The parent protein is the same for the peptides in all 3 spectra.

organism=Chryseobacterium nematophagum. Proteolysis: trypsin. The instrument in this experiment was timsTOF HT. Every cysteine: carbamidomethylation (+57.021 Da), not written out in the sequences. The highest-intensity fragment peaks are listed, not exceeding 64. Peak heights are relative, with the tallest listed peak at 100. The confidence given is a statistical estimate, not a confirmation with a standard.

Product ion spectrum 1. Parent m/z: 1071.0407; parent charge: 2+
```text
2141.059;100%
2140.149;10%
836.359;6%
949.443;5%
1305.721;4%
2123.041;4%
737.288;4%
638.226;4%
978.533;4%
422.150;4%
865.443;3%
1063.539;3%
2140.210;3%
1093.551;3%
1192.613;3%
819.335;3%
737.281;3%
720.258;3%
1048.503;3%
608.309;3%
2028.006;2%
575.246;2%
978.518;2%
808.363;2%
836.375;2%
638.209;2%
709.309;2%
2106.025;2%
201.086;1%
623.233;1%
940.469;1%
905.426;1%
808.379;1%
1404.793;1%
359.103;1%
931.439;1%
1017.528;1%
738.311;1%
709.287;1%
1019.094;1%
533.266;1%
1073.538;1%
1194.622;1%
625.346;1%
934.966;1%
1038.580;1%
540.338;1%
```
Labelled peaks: 2141.059 -> prec, 836.359 -> b7, 949.443 -> b8, 1305.721 -> y12, 737.288 -> b6, 638.226 -> b5, 422.150 -> b3, 865.443 -> y8, 1093.551 -> y10, 1192.613 -> y11, 819.335 -> b7-NH3, 720.258 -> b6-NH3, 1048.503 -> b9, 608.309 -> y6, 978.518 -> y9, 808.363 -> a7, 940.469 -> y17++, 1404.793 -> y13, 931.439 -> b8-H2O, 533.266 -> y5-H2O
Match: NFCSEVVLVDIKEGFAEGK
P(correct): 0.99

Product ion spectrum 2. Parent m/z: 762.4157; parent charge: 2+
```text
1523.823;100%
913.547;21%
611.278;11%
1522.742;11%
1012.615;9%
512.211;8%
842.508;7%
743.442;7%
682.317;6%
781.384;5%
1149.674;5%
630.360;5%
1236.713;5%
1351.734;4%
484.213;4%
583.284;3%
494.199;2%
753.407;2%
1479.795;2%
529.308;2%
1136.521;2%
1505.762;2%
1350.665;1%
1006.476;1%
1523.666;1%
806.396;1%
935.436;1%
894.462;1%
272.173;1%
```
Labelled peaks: 1523.823 -> prec, 913.547 -> y9, 611.278 -> b6, 1012.615 -> y10, 512.211 -> b5, 842.508 -> y8, 743.442 -> y7, 682.317 -> b7, 781.384 -> b8, 1149.674 -> y11, 630.360 -> y6, 1236.713 -> y12, 1351.734 -> y13, 484.213 -> a5, 583.284 -> a6, 494.199 -> b5-H2O, 753.407 -> prec-H2O++, 529.308 -> y5, 894.462 -> b9, 272.173 -> y2
Match: TADSHVAVITSGIPR
P(correct): 0.99

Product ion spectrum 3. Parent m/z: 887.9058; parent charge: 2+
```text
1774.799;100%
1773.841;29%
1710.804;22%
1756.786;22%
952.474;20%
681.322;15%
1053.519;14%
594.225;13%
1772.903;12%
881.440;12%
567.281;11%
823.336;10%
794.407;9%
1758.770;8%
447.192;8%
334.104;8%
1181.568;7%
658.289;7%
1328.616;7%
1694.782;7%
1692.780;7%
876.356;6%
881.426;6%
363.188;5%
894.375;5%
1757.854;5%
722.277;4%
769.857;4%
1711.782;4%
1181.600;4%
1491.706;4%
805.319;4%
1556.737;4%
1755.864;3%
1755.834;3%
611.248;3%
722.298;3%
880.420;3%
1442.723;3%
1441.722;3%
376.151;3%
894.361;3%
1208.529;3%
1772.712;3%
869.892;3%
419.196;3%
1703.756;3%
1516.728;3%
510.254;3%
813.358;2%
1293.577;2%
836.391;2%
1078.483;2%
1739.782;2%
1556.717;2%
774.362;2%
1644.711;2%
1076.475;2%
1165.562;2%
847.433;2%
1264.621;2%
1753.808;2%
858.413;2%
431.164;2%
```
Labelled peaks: 1774.799 -> prec, 952.474 -> y9, 681.322 -> y6, 1053.519 -> y10, 594.225 -> b5, 881.440 -> y8, 567.281 -> y5, 823.336 -> b7, 794.407 -> y7, 447.192 -> b4, 334.104 -> b3, 1181.568 -> y11, 658.289 -> b6-CH4SO, 1328.616 -> y12, 876.356 -> b8-H2O, 363.188 -> y3, 894.375 -> b8, 722.277 -> b6, 769.857 -> y14-H2O++, 805.319 -> b7-H2O, 1442.723 -> y13 isotope, 1441.722 -> y13, 376.151 -> int. M[Oxidation]DL, 1208.529 -> b11, 419.196 -> a4, 1703.756 -> y15, 510.254 -> y4, 1556.717 -> y14, 1076.475 -> b10-H2O, 1264.621 -> y12-CH4SO
Match: AM[Oxidation]DLM[Oxidation]QTASLNGFDTK
P(correct): 0.99

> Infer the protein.
Malate dehydrogenase (D1631_07460, A0A3M7LBH1).

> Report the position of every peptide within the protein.
NFCSEVVLVDIKEGFAEGK (23-41), AMDLMQTASLNGFDTK (42-57), TADSHVAVITSGIPR (68-82).

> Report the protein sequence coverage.
Together they cover 50 out of 308 residues (16%).